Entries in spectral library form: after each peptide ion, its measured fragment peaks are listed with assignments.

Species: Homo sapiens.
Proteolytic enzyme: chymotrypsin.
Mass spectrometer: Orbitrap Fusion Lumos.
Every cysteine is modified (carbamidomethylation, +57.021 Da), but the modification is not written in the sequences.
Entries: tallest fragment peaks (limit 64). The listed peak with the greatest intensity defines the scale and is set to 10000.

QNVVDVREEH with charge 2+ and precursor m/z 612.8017
101.0703;1087 a1
110.0713;2641 immonium H
120.0649;842
129.1020;2691
156.0767;4304 y1
159.0908;1127
188.0703;2689
198.0860;879
205.0966;3165
225.0969;1288 b2-H2O
226.0810;1495 b2-NH3
243.1090;2389 b2
276.1337;1097
297.1548;1309
324.1651;1260 b3-H2O
325.1499;1438 b3-NH3
335.1692;1120 y5 2+
336.1555;924
342.1757;1228 b3
356.0680;712
357.0668;966
358.0692;972
379.1942;761
444.7186;727
453.7277;4096
469.7125;1082
481.7142;2536
511.2419;1377
520.2474;1004
529.2579;727
530.7566;680
531.2521;999
532.2670;1063
535.7651;953
538.2603;1068 b5-H2O
539.7637;1452 y9-H2O 2+
540.2619;1569 y9-NH3 2+
540.6185;1066
548.5803;799
553.7562;2599
563.7509;966
570.2690;1117 y4
576.2820;956
581.2332;918
581.7946;752
595.2844;1062
595.7785;1543
603.7953;5520 precursor-H2O 2+
604.2904;10000 precursor-NH3 2+
608.3202;678
669.3308;4354 y5
704.3704;1501
775.9114;842
784.3528;4576 y6
883.4247;4622 y7
893.4113;1309
902.4296;898
906.4457;676
982.4973;2429 y8
1007.4430;1313
1021.4920;850
1052.5031;1164 b9-NH3
1069.5310;1047 b9
1107.5179;703
Match probability: 99%

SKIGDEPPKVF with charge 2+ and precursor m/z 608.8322
101.0705;2700
108.2728;1254
110.0707;2747
120.0803;3753 immonium F
125.7615;1258
129.1021;9230
136.0754;1815
143.1179;1423
152.9042;1447
156.0763;3705
166.0857;4151 y1
198.1234;1694 b2-H2O
216.1330;6352 b2
219.2014;1691
226.1548;2767
229.1540;2794
251.1496;2198
276.1334;2837
277.1176;3804
329.2184;2713 b3
396.4331;2061
437.2133;4682
505.6694;2645
514.2773;2839
524.0688;2199
524.2726;5636
526.2880;5719 b10 2+
529.2770;2615
532.6868;3445
532.8774;3106
536.2828;3142
536.6851;3496
538.4800;2677
541.6873;4940
545.0890;8162
545.2921;7621
545.4943;4971
547.2825;2794
555.0878;6015
555.2861;6075
560.0883;6037
560.4838;4908
563.4927;8028
563.6910;10000
563.8958;4119
564.0962;2244
564.3000;2246
587.3516;5394 y5
630.3083;2583 b6
663.3044;6183
734.3495;5016
761.5109;2152
803.3682;3252
888.4552;4707 y8
904.4171;2343
952.5104;2346 b9
1001.5310;5776 y9
1035.3560;2673
1050.4840;2416
1142.4800;2123
Match probability: 99%